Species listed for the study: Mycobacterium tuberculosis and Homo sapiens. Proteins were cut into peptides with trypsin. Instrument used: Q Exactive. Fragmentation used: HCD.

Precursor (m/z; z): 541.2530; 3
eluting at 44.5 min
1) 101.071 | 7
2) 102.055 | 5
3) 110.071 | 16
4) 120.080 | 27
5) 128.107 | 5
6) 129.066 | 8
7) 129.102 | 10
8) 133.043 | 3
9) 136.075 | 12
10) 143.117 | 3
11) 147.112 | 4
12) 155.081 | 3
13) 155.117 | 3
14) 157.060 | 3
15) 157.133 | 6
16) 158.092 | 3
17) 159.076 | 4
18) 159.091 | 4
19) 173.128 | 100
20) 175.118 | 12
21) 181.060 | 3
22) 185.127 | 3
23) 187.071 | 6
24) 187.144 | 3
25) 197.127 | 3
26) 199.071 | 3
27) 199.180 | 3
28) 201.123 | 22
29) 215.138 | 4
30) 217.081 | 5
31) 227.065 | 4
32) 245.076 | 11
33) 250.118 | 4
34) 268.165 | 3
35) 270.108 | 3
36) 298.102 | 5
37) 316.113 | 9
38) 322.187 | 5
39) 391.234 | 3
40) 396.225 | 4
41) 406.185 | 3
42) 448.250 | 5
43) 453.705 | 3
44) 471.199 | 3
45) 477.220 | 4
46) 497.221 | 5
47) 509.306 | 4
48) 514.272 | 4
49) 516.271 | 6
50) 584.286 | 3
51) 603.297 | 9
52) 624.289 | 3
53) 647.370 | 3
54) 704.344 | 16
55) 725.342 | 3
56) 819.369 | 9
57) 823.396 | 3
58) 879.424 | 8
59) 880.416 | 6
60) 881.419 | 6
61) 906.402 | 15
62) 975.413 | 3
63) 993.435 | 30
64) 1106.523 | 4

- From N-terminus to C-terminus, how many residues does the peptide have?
  15 residues in total.

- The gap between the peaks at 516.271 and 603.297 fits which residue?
  The distance between the peaks is 87.026, which fits the residue mass of serine (S), 87.032.

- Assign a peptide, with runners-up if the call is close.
  SLEDALSSDTSGHFR
Assignment confidence: near certain

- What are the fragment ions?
  102.06 [imm E], 110.07 [imm H], 120.08 [imm F], 157.13 [int. AL-CO], 158.09 [y1-NH3], 159.08 [int. DA-CO], 173.13 [a2], 175.12 [y1], 185.13 [int. AL], 187.07 [int. DA], 199.07 [int. DT-H2O], 201.12 [b2], 217.08 [int. DT], 227.07 [int. ED-H2O], 245.08 [int. ED], 298.10 [int. EDA-H2O], 316.11 [int. EDA], 322.19 [y2], 453.71 [y8^2], 497.22 [y9^2], 516.27 [y4], 603.30 [y5], 704.34 [y6], 819.37 [y7], 906.40 [y8], 993.44 [y9], 1106.52 [y10]
Probable second peptide in the scan: QC(+57.02)SILHGPTFAAC(+57.02)R, 3+, precursor 539.92. Ions: 406.19 [y3], 477.22 [y4], 624.29 [y5], 725.34 [y6]